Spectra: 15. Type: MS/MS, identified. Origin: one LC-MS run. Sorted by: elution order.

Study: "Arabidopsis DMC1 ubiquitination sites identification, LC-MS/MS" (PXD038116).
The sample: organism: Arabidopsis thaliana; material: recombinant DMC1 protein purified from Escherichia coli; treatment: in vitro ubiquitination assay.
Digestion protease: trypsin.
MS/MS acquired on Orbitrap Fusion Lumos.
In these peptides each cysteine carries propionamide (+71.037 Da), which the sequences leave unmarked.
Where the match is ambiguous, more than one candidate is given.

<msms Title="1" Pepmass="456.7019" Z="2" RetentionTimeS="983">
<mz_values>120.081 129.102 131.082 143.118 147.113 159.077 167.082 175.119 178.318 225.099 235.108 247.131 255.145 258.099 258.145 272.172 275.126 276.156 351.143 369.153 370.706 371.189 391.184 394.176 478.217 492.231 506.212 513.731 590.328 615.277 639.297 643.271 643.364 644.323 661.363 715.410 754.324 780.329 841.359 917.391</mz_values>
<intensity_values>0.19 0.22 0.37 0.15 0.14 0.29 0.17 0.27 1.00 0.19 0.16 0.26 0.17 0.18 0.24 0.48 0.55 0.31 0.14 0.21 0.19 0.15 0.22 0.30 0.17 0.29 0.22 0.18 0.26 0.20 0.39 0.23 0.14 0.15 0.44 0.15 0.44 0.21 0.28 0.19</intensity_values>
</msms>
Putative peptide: ASDFTDEK [99%]
PTMs: none | Molecular formula: C38H57N9O17 | Monoisotopic mass: 911.3872 Da | Order taken from the database: none
Annotation: y1 at 147.113 | y2 at 276.156 | y3 at 391.184 | y4 at 492.231 | y5 at 639.297 | y6 at 754.324 | y7 at 841.359 | b2 at 159.077 | y1-H2O at 129.102 | y2-H2O at 258.145 | y6-NH3 2+ at 369.153 | a2 at 131.082 | imm F at 120.081

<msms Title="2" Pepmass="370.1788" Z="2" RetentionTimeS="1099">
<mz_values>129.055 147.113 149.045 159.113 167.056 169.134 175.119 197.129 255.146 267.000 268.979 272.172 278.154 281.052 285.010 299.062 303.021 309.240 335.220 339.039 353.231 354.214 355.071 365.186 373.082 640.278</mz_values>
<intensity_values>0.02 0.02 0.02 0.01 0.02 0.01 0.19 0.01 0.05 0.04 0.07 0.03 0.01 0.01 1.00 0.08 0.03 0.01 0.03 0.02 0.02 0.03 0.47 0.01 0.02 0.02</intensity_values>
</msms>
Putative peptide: VSGMSMK [90%]
PTMs: none | Molecular formula: C29H54N8O10S2 | Monoisotopic mass: 738.3404 Da | Order taken from the database: S2-M4
Annotation: y1 at 147.113 | y2 at 278.154 | y3 at 365.186 | y6 at 640.278 | a2 at 159.113

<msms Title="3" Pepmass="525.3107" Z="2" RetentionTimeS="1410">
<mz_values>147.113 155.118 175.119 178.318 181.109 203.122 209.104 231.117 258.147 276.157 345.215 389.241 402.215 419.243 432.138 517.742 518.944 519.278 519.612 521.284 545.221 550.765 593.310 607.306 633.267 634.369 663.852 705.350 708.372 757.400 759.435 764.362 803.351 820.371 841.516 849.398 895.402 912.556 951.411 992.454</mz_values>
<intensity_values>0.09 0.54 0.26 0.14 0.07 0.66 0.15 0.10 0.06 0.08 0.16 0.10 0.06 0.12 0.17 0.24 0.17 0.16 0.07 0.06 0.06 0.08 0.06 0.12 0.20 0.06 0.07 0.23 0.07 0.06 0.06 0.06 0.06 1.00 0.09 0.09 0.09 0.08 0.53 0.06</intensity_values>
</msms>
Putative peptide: HAGGVVIAPTK [90%]
PTMs: none | Molecular formula: C47H80N14O13 | Monoisotopic mass: 1048.6029 Da | Order taken from the database: G3-V6, P9-T10
Annotation: y1 at 147.113 | y3 at 345.215 | y9 at 841.516 | y10 at 912.556 | b2 at 209.104 | b6 at 521.284 | b7 at 634.369 | a2 at 181.109

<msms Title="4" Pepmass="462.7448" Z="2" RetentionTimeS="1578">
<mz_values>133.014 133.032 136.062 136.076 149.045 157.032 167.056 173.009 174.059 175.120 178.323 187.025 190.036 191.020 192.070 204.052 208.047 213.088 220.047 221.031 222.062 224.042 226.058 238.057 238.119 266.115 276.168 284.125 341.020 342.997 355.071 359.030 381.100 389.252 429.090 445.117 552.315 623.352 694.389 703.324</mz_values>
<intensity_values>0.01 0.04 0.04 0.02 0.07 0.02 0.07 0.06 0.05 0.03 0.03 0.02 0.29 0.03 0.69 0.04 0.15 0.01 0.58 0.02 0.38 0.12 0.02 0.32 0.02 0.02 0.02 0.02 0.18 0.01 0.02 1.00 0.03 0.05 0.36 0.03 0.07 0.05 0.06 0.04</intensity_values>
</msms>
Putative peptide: ETAAYLTR [90%]
PTMs: none | Molecular formula: C40H65N11O14 | Monoisotopic mass: 923.4712 Da | Order taken from the database: E1-T2
Annotation: y1 at 175.120 | y2 at 276.168 | y3 at 389.252 | y4 at 552.315 | y5 at 623.352 | y6 at 694.389 | b2-H2O at 213.088 | b3-H2O at 284.125 | imm Y at 136.076

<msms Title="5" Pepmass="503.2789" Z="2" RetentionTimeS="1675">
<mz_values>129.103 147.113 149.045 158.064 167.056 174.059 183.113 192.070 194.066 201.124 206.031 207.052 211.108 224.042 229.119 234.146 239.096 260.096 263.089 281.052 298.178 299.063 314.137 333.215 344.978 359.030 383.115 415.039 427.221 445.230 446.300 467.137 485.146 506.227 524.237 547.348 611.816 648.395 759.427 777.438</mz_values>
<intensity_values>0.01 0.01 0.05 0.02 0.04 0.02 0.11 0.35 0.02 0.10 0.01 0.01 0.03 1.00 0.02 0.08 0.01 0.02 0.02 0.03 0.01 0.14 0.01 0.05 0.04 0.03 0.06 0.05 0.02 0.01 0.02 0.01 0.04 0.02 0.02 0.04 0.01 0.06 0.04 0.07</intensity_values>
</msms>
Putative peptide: EVETTLVSK [99%]
PTMs: none | Molecular formula: C43H76N10O17 | Monoisotopic mass: 1004.5390 Da | Order taken from the database: E1-V2
Annotation: y1 at 147.113 | y2 at 234.146 | y3 at 333.215 | y4 at 446.300 | y5 at 547.348 | y6 at 648.395 | y7 at 777.438 | b2 at 229.119 | y1-H2O at 129.103 | y7-H2O at 759.427 | b2-H2O at 211.108 | a2 at 201.124

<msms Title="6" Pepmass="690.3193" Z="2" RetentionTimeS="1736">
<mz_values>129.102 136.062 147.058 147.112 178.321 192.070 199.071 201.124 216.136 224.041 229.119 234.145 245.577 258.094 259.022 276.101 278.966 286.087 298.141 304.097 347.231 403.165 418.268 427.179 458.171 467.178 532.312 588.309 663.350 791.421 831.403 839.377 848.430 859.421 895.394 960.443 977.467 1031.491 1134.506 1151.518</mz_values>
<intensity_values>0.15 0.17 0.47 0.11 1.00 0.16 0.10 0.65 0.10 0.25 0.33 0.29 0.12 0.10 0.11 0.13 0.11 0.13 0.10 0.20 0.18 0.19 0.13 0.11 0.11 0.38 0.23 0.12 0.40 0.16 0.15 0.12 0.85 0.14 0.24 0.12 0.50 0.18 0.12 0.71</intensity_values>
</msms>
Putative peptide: VECEGQMNALSK [99%]
PTMs: only the fixed ones | Molecular formula: C55H94N16O21S2 | Monoisotopic mass: 1378.6221 Da | Order taken from the database: V1-E2
Annotation: y1 at 147.112 | y2 at 234.145 | y3 at 347.231 | y4 at 418.268 | y5 at 532.312 | y6 at 663.350 | y7 at 791.421 | y8 at 848.430 | y9 at 977.467 | y10 at 1151.518 | b2 at 229.119 | b3 at 403.165 | y1-H2O at 129.102 | y2-H2O at 216.136 | y8-NH3 at 831.403 | y9-NH3 at 960.443 | y10-NH3 at 1134.506 | a2 at 201.124 | internal EC-CO at 276.101 | internal EC-H2O at 286.087 | internal EC at 304.097

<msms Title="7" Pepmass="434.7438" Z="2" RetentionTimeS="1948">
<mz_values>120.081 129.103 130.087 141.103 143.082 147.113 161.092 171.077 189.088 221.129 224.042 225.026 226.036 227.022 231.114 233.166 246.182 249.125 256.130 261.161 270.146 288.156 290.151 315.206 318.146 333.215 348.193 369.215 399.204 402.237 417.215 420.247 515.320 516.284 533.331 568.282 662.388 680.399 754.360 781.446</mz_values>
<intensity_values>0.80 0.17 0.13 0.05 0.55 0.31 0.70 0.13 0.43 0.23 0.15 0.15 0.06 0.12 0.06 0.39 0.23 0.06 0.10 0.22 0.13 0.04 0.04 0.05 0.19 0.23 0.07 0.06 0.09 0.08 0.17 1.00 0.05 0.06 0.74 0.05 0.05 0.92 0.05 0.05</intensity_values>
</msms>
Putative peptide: STFISSVK [99%]
PTMs: none | Molecular formula: C39H65N9O13 | Monoisotopic mass: 867.4702 Da | Order taken from the database: none
Annotation: y1 at 147.113 | y2 at 246.182 | y3 at 333.215 | y4 at 420.247 | y5 at 533.331 | y6 at 680.399 | y7 at 781.446 | b2 at 189.088 | y1-H2O at 129.103 | y1-NH3 at 130.087 | y3-H2O at 315.206 | y4-H2O at 402.237 | y5-H2O at 515.320 | y6-H2O at 662.388 | b2-H2O at 171.077 | b3-H2O at 318.146 | a2 at 161.092 | internal TF-CO at 221.129 | internal TF-H2O at 231.114 | internal FI-CO at 233.166 | internal TF at 249.125 | internal FI at 261.161 | internal ISS-H2O at 270.146 | internal ISS at 288.156 | internal FIS at 348.193 | imm F at 120.081

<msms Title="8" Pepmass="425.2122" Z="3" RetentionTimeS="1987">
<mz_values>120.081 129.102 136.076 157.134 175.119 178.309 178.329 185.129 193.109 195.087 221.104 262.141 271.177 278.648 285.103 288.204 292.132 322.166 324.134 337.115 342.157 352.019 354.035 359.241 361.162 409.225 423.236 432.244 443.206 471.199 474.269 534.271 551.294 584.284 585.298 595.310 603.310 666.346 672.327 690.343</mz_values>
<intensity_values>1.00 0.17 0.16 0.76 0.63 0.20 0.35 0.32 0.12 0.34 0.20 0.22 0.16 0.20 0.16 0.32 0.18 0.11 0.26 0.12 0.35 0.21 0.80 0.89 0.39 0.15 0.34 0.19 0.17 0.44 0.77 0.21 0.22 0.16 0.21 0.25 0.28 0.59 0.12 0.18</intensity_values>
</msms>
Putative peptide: FGHEISEDALR [99%]
PTMs: none | Molecular formula: C55H84N16O19 | Monoisotopic mass: 1272.6099 Da | Order taken from the database: F1-H3
Annotation: y1 at 175.119 | y2 at 288.204 | y3 at 359.241 | y4 at 474.269 | y5 at 603.310 | y6 at 690.343 | b3 at 342.157 | b4 at 471.199 | b5 at 584.284 | y2-NH3 at 271.177 | y5-H2O at 585.298 | y6-H2O at 672.327 | a4 at 443.206 | internal AL-CO at 157.134 | internal AL at 185.129 | internal GH at 195.087 | internal GHE at 324.134 | imm F at 120.081

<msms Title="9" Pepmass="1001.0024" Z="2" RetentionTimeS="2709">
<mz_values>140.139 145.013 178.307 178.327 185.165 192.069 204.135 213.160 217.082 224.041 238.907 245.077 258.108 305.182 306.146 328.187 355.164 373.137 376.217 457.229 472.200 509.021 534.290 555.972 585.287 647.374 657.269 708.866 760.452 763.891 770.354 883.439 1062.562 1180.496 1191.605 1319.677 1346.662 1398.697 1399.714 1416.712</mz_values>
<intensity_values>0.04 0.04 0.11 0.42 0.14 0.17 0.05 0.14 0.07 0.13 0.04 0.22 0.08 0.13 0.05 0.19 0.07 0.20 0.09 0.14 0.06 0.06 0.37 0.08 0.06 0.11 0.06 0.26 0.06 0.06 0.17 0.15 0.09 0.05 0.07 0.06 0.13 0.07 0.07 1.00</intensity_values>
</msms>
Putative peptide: IVDEQPGAECQLIGTATGK [99%]
PTMs: only the fixed ones | Molecular formula: C84H141N23O31S | Monoisotopic mass: 1999.9885 Da | Order taken from the database: I1-V2, G7-A8, C10-Q11, G14-T15, G18-K19
Annotation: y2 at 204.135 | y3 at 305.182 | y4 at 376.217 | y6 at 534.290 | y7 at 647.374 | y8 at 760.452 | y10 at 1062.562 | y11 at 1191.605 | y13 at 1319.677 | y14 at 1416.712 | y14 2+ at 708.866 | b2 at 213.160 | b3 at 328.187 | b4 at 457.229 | b5 at 585.287 | y14-H2O at 1398.697 | y15-H2O 2+ at 763.891 | a2 at 185.165 | internal DE-CO at 217.082 | internal DE at 245.077 | internal EQ at 258.108 | internal EQP at 355.164 | internal DEQ at 373.137 | internal PGAECQ at 657.269

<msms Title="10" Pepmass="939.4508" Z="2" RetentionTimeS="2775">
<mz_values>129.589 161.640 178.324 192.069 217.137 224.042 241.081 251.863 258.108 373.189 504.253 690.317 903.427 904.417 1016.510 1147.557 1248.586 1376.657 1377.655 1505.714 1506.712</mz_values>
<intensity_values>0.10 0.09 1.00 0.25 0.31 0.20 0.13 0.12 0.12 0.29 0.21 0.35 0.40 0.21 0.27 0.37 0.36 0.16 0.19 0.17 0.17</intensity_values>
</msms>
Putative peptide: MIQEQTMLNVADNSGAR [99%]
PTMs: none | Molecular formula: C75H128N24O28S2 | Monoisotopic mass: 1876.8771 Da | Order taken from the database: M1-Q3, Q5-T6, N9-V10, A11-D12, N13-R17
Annotation: y5 at 504.253 | y7 at 690.317 | y9 at 903.427 | y10 at 1016.510 | y11 at 1147.557 | y13 at 1376.657 | b3 at 373.189 | a2 at 217.137 | internal QE at 258.108 | y13 isotope at 1377.655

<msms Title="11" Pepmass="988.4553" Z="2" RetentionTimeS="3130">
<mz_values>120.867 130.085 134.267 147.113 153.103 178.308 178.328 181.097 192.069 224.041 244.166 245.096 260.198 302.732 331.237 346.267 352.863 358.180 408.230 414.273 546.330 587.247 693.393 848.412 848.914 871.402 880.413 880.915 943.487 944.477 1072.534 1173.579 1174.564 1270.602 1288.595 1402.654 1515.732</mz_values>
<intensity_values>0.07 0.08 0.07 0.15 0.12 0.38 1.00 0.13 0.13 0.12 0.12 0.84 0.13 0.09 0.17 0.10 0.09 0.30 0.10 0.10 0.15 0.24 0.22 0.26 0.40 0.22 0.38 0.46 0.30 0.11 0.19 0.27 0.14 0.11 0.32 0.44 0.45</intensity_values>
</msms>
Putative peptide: SEPM(+15.99)LNDTESYFNTAIK [99%]
PTMs: oxidation on M4 | Molecular formula: C85H130N20O32S | Monoisotopic mass: 1974.8881 Da | Order taken from the database: S1-E2, P3-M4, S10-Y11, N13-T14
Annotation: y1 at 147.113 | y2 at 260.198 | y3 at 331.237 | y5 at 546.330 | y6 at 693.393 | y8 at 943.487 | y9 at 1072.534 | y10 at 1173.579 | y11 at 1288.595 | y12 at 1402.654 | y13 at 1515.732 | y15 2+ at 880.413 | y1-NH3 at 130.085 | y4-H2O at 414.273 | y11-H2O at 1270.602 | y15-CH4SO 2+ at 848.412 | y15-H2O 2+ at 871.402 | internal PM(+15.99) at 245.096 | internal PM(+15.99)L at 358.180 | internal PM(+15.99)LND at 587.247 | y15-CH4SO 2+ isotope at 848.914 | y15 2+ isotope at 880.915

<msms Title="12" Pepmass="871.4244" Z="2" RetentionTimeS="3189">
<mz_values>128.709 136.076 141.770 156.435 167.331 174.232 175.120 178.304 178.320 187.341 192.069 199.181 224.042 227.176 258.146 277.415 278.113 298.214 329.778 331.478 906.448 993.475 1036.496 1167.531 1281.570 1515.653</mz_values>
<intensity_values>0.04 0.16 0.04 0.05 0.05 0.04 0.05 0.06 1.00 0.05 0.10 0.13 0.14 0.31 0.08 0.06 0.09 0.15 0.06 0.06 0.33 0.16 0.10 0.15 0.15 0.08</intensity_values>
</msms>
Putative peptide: LLAYNCSPSFNWQK [90%]
PTMs: only the fixed ones | Molecular formula: C80H116N20O22S | Monoisotopic mass: 1740.8294 Da | Order taken from the database: Y4-C6, P8-F10, W12-K14
Annotation: y7 at 906.448 | y8 at 993.475 | y12 at 1515.653 | b2 at 227.176 | b3 at 298.214 | b10 at 1167.531 | b11 at 1281.570 | y2-NH3 at 258.146 | a2 at 199.181 | internal YN at 278.113 | imm Y at 136.076

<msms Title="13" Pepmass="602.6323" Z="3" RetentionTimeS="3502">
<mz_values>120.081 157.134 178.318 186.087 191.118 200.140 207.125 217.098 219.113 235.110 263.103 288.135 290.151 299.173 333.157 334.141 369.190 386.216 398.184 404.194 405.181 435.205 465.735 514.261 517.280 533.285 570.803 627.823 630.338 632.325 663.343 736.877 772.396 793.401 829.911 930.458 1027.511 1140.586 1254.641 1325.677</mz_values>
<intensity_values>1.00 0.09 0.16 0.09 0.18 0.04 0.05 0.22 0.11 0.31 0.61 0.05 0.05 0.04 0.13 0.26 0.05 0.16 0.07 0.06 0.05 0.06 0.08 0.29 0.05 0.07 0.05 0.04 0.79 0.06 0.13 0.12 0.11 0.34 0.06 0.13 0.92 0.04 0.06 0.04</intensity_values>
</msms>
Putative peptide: FDAFANLPHYPFPGGR [99%]
PTMs: none | Molecular formula: C87H116N22O21 | Monoisotopic mass: 1804.8685 Da | Order taken from the database: P13-R16
Annotation: y4 at 386.216 | y5 at 533.285 | y6 at 630.338 | y7 at 793.401 | y8 at 930.458 | y8 2+ at 465.735 | y9 at 1027.511 | y9 2+ at 514.261 | y10 2+ at 570.803 | y11 at 1254.641 | y11 2+ at 627.823 | y12 at 1325.677 | y12 2+ at 663.343 | y13 2+ at 736.877 | y14 2+ at 772.396 | y15 2+ at 829.911 | b2 at 263.103 | b3 at 334.141 | y4-NH3 at 369.190 | a2 at 235.110 | internal AN at 186.087 | internal AF-CO at 191.118 | internal AF at 219.113 | internal AFA at 290.151 | internal ANL at 299.173 | internal FAN at 333.157 | internal PHY at 398.184 | internal AFAN at 404.194 | internal DAFA at 405.181 | imm F at 120.081

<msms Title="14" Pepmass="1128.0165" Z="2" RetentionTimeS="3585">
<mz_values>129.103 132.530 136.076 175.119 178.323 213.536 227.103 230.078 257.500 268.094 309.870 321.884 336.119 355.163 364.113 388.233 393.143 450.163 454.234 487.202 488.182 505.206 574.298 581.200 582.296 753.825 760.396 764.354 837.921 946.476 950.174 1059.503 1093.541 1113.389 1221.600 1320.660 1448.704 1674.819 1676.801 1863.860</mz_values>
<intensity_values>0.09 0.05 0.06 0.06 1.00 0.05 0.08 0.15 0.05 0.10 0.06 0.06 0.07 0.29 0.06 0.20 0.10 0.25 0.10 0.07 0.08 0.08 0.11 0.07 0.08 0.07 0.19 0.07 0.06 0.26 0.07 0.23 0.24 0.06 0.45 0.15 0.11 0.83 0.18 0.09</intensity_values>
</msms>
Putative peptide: NDYGMPEQVQFWSVADNVR [99%]
PTMs: none | Molecular formula: C99H143N27O32S | Monoisotopic mass: 2254.0113 Da | Order taken from the database: N1-D2, P6-E7, S13-V14, A15-D16, N17-V18
Annotation: y1 at 175.119 | y3 at 388.233 | y5 at 574.298 | y7 at 760.396 | y8 at 946.476 | y9 at 1093.541 | y10 at 1221.600 | y11 at 1320.660 | y12 at 1448.704 | y14 at 1674.819 | y14 2+ at 837.921 | b2 at 230.078 | b3 at 393.143 | b4 at 450.163 | b5 at 581.200 | internal PE at 227.103 | internal DYG at 336.119 | internal PEQ at 355.163 | internal PEQV at 454.234 | imm Y at 136.076

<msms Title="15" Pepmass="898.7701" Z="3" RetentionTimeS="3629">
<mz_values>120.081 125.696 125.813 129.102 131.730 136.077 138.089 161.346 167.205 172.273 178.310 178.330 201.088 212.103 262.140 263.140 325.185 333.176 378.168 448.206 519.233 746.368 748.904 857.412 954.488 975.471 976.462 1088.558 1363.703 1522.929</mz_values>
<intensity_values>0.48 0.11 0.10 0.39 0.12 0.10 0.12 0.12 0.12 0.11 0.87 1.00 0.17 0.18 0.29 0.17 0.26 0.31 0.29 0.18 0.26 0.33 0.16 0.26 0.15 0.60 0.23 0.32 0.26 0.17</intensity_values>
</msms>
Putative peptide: VYDAPNLAEAEASFQITQGGIADAKD [90%]
PTMs: none | Molecular formula: C117H180N30O43 | Monoisotopic mass: 2693.2821 Da | Order taken from the database: V1-Y2, A4-S13, F14-Q15, T17-Q18, G19-I21, K25-D26
Annotation: y2 at 262.140 | y3 at 333.176 | y4 at 448.206 | y5 at 519.233 | y8 at 746.368 | y10 at 975.471 | y11 at 1088.558 | y13 at 1363.703 | b2 at 263.140 | b3 at 378.168 | y9-NH3 at 857.412 | internal AE at 201.088 | internal PN at 212.103 | internal PNL at 325.185 | imm F at 120.081 | imm Y at 136.077